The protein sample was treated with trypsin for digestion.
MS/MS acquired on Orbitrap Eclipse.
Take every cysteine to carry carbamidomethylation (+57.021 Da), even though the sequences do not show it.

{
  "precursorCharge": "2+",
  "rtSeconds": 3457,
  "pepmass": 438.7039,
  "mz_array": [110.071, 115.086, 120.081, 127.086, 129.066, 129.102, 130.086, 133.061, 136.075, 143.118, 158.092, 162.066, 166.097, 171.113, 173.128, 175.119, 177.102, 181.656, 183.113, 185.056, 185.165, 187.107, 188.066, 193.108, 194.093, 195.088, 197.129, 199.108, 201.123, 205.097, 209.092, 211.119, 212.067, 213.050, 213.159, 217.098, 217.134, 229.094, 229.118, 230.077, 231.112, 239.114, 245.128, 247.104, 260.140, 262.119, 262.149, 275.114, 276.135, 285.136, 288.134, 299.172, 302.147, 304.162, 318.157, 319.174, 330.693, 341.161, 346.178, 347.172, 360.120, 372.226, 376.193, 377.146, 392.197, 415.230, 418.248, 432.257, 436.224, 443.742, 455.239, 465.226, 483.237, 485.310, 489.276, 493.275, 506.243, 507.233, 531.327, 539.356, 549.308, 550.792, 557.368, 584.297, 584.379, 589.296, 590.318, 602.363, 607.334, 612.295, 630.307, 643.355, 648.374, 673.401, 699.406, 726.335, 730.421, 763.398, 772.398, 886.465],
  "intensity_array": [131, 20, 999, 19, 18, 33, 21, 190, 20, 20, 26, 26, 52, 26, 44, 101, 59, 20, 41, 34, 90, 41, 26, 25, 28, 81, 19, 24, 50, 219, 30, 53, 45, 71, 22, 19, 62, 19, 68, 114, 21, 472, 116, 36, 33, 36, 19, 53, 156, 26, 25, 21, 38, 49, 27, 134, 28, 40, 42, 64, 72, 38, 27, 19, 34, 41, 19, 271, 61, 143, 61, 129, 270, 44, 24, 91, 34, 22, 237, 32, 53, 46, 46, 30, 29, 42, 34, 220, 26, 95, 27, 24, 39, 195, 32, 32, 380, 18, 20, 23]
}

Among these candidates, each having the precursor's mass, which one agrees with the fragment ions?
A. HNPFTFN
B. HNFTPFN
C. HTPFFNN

C

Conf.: 0.90
Interpreted peaks: 110.071 imm. H, 120.081 imm. F, 133.061 y1+, 211.119 a2+, 229.094 y2-H2O+, 230.077 y2-NH3+, 239.114 b2+, 247.104 y2+, 318.157 b3-H2O+, 346.178 internal TPF, 377.146 y3-NH3+, 392.197 internal PFF, 455.239 a4+, 465.226 b4-H2O+, 483.237 b4+, 506.243 internal PFFN, 612.295 b5-H2O+, 630.307 b5+, 726.335 b6-H2O+